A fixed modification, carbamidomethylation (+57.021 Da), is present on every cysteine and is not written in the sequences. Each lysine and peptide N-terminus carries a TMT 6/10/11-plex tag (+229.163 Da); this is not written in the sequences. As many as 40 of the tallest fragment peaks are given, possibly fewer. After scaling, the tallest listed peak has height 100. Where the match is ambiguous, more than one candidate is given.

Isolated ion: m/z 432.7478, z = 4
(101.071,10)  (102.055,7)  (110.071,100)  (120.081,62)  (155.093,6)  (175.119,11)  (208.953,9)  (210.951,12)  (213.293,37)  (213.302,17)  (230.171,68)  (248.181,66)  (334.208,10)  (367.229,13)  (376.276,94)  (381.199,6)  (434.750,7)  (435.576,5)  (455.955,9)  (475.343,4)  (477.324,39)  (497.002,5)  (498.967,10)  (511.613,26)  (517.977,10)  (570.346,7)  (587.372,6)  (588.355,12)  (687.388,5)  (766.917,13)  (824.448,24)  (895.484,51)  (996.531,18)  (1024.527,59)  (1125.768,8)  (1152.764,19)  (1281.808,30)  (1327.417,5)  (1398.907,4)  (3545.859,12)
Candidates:
#1 HQSLEAEVQTK: 99%
Modifications: only the fixed ones; Molecular formula: C69[13C]8H128N18[15N]2O24; Intensity explained: 55%; Backbone bonds with an ion: 6 of 10; Source protein: Spectrin alpha chain, erythrocytic 1 (SPTA1, P02549); Location: 94-104; Measured neutral mass: 1726.962 Da
Assignments: 110.071 -> imm(H) | 376.276 -> y1 | 230.171 -> cleaved tag | 1024.527 -> b7 | 895.484 -> b6 | 477.324 -> y2 | 824.448 -> b5 | 996.531 -> a7 | 367.229 -> b1 | 588.355 -> y3-17 | 101.071 -> imm(Q) | 102.055 -> imm(E) | 587.372 -> y3-18

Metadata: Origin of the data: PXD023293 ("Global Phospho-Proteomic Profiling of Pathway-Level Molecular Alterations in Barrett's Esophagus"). The sample was prepared from Homo sapiens. The proteins underwent trypsin digestion. Spectrometer: Q Exactive HF-X. Processing: isotope clusters collapsed and converted to charge 1; other peaks left as measured.